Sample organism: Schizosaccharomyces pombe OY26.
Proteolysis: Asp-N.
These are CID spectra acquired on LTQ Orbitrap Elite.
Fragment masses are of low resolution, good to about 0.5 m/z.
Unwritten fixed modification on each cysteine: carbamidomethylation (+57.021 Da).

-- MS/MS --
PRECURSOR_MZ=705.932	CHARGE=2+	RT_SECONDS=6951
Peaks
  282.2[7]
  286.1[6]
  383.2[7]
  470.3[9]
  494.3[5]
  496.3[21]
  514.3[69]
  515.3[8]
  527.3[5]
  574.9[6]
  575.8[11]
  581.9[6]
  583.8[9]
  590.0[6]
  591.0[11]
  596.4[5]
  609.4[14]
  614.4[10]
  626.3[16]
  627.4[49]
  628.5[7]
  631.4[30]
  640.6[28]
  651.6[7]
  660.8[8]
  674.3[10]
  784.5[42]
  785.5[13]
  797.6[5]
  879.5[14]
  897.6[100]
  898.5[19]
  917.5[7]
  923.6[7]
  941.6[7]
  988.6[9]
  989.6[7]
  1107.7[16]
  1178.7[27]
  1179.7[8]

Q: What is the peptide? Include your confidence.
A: DKLLGSAVLPLATL
Assignment confidence: confident, 99%
Not ruled out: none

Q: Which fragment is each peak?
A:
ion	m/z
y(3)-H2O	286.1
b(4)	470.3
y(5)-H2O	496.3
y(5)	514.3
y(5) isotope	515.3
b(5)	527.3
b(12)++	590.0
b(6)-H2O	596.4
y(6)-H2O	609.4
b(6)	614.4
y(6)	627.4
y(6) isotope	628.5
b(13)++	640.6
b(8)	784.5
b(8) isotope	785.5
y(8)	797.6
b(9)-H2O	879.5
b(9)	897.6
b(9) isotope	898.5
y(10)-H2O	923.6
y(10)	941.6
b(11)	1107.7
b(12)	1178.7
b(12) isotope	1179.7

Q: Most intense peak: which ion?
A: The identity of the m/z 897.6 peak is b(9): the first 9 residues (DKLLGSAVL), charge 1+.

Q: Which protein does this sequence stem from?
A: Uncharacterized protein PYUK71.03c (SPAPYUK71.03c, Q9UT00), residues 511 to 524.

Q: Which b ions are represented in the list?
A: b4, b5, b6, b8, b9, b11, b12 and b13.

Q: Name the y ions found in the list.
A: y5, y6, y8 and y10.